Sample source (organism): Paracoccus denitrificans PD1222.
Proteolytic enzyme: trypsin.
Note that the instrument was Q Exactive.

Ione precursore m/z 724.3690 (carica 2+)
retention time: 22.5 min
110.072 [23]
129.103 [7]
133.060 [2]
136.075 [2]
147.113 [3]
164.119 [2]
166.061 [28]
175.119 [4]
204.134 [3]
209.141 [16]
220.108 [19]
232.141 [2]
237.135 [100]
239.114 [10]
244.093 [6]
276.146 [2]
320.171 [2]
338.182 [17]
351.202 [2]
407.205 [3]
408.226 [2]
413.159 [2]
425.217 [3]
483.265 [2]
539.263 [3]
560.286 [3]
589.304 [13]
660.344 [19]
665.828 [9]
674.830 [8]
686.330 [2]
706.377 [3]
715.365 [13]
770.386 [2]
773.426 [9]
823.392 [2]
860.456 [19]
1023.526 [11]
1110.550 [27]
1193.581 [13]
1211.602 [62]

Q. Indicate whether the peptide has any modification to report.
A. Modifications to report: none.

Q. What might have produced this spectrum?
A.
- VHTSYSIAGAQTGR: secure, 99%

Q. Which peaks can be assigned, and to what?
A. 110.072 (imm H) | 136.075 (imm Y) | 175.119 (y1+) | 209.141 (a2+) | 232.141 (y2+) | 237.135 (b2+) | 239.114 (internal HT) | 320.171 (b3-H2O+) | 338.182 (b3+) | 407.205 (b4-H2O+) | 425.217 (b4+) | 589.304 (y6+) | 660.344 (y7+) | 665.828 (y13-H2O++) | 674.830 (y13++) | 715.365 (parent-H2O++) | 770.386 (b7-H2O+) | 773.426 (y8+) | 860.456 (y9+) | 1023.526 (y10+) | 1110.550 (y11+) | 1193.581 (y12-H2O+) | 1211.602 (y12+)

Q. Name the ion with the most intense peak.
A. The peak at m/z 237.135 comes from b2+, that is, the first 2 residues (VH), charge 1+.

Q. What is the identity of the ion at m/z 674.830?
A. For m/z 674.830, the assignment is y13++: the last 13 residues (HTSYSIAGAQTGR), charge 2+.

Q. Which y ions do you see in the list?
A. y1, y2, y6, y7, y8, y9, y10, y11, y12 and y13.